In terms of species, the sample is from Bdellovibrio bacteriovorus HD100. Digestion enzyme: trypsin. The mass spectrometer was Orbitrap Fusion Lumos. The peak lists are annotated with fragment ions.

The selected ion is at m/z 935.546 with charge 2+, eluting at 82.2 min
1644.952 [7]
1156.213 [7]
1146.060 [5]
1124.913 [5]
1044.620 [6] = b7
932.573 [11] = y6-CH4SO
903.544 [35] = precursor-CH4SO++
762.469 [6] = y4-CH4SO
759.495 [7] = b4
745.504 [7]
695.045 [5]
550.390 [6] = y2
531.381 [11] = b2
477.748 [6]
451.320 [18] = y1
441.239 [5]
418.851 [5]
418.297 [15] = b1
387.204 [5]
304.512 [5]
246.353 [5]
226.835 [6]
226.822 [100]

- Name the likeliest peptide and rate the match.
  [+304.2071]-ILLDDGLM[+15.9949]EVK[+304.2071], probability 0.99

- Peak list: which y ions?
  y1 and y2.